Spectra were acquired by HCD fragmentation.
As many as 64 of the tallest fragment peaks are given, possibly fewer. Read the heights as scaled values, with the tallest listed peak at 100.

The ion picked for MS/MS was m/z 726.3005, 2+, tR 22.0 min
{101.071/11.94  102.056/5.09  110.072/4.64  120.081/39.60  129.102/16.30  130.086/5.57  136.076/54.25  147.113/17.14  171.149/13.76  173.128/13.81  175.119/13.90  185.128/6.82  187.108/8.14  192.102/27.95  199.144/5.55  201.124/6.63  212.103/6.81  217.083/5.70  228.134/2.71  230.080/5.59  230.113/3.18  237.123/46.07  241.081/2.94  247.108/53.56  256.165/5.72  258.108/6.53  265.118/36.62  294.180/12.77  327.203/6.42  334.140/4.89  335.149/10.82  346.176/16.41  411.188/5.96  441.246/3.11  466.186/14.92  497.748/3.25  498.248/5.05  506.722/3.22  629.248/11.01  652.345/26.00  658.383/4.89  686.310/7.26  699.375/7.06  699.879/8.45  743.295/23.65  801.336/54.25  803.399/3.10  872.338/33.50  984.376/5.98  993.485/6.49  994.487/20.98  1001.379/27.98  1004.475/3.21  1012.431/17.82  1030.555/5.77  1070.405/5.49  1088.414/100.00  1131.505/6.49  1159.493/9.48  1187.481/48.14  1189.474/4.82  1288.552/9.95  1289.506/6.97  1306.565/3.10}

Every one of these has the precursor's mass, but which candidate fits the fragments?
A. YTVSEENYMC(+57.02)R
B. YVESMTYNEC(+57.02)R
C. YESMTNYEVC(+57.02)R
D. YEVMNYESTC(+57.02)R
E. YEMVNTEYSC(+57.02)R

A - YTVSEENYMC(+57.02)R. The b and y ion matches total 10 for A, 4 for B, 4 for C, 4 for D and 4 for E.

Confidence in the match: confident
Interpreted peaks: y8+ at 1088.414; imm Y at 136.076; b2-H2O+ at 247.108; y9+ at 1187.481; a2+ at 237.123; b2+ at 265.118; y6+ at 872.338; y7+ at 1001.379; y5+ at 743.295; b3-H2O+ at 346.176; y3+ at 466.186; y1+ at 175.119; TV-CO internal at 173.128; y4+ at 629.248; y2+ at 335.149; VS internal at 187.108; TV internal at 201.124; SE internal at 217.083; y8-H2O+ at 1070.405; imm E at 102.056